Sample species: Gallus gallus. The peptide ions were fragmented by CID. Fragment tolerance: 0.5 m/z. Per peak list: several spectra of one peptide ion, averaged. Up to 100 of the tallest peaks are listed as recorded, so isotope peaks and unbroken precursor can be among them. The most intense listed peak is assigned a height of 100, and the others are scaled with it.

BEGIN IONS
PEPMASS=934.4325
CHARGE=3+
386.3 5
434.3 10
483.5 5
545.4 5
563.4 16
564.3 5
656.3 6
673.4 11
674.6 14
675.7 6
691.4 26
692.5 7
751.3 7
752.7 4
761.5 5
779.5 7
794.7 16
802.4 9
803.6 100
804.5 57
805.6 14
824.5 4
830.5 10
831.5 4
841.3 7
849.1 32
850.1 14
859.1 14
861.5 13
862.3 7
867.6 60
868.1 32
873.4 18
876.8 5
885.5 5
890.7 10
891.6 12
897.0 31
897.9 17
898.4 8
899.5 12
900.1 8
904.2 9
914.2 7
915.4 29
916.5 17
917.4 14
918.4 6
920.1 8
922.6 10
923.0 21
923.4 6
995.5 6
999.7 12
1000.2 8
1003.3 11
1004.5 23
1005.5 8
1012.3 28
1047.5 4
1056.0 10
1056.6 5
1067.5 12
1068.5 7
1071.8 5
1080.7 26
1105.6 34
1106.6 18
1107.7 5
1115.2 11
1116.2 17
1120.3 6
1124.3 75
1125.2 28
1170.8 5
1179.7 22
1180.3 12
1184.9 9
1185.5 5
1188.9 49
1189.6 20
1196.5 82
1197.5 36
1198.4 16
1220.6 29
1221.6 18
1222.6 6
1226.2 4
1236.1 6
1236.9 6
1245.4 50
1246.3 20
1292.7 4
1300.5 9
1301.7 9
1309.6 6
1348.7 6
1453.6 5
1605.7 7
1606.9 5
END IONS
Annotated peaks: 434.3 y4 | 545.4 y5-18 | 563.4 y5 | 564.3 y5 isotope | 673.4 y6-18 | 691.4 y6 | 692.5 y6 isotope | 761.5 b7-18 | 779.5 b7 | 803.6 y14(2+) | 804.5 y7 | 805.6 y7 isotope | 830.5 y21(3+) | 849.1 b14(2+) | 859.1 y15-18(2+) | 868.1 y15(2+) | 873.4 y22(3+) | 897.0 y23(3+) | 899.5 b15(2+) | 915.4 y8-18 | 923.0 y16-18(2+) | 999.7 b17(2+) | 1004.5 y9 | 1005.5 y9 isotope | 1012.3 y17(2+) | 1056.0 b18(2+) | 1067.5 b9 | 1068.5 b9 isotope | 1080.7 y18(2+) | 1105.6 y10 | 1106.6 y10 isotope | 1115.2 y19-18(2+) | 1124.3 y19(2+) | 1179.7 y20-18(2+) | 1184.9 b20(2+) | 1188.9 y20(2+) | 1196.5 b10 | 1197.5 b10 isotope | 1220.6 y11 | 1221.6 y11 isotope | 1226.2 b21-18(2+) | 1236.1 y21-18(2+) | 1245.4 y21(2+) | 1348.7 y12 | 1453.6 b12 | 1605.7 y14
Likeliest peptide: IAQLESHC[Carbamidomethyl]QEPC[Carbamidomethyl]KDTAEIQETTGR
Certainty: 0.99
Runners-up: none
Modified residues: carbamidomethylation on C8 and carbamidomethylation on C12; Calculated mass: 2800.2756 Da; Residues whose order the peaks leave open: C8-Q9, P11-C12, A16-E17, T21-R24